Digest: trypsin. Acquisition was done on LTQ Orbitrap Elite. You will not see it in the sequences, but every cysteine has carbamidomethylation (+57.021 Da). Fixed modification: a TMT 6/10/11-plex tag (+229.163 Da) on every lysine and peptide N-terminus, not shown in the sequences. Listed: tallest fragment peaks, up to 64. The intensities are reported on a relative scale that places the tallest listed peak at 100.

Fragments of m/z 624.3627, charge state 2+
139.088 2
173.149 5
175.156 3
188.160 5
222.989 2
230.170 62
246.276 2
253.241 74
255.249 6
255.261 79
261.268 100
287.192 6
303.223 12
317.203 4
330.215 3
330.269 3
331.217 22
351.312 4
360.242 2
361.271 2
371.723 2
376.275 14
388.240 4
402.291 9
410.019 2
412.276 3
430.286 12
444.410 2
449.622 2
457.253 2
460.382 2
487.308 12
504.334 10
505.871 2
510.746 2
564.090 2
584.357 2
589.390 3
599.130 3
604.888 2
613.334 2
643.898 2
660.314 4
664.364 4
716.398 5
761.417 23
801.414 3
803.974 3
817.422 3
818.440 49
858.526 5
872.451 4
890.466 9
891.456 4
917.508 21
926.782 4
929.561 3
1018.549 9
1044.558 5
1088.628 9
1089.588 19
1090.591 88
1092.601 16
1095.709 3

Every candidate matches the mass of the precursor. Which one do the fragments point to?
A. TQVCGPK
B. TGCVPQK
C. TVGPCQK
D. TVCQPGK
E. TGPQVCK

C: TVGPCQK. Matched b and y fragment ions: 4 for A, 6 for B, 11 for C, 6 for D and 5 for E.

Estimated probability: 0.99
Assignments: 376.275 = y1, 504.334 = y2, 664.364 = y3, 761.417 = y4, 818.440 = y5, 917.508 = y6, 331.217 = b1, 430.286 = b2, 487.308 = b3, 584.357 = b4, 872.451 = b6, 801.414 = y5-NH3, 412.276 = b2-H2O, 303.223 = a1, 402.291 = a2, 230.170 = whole tag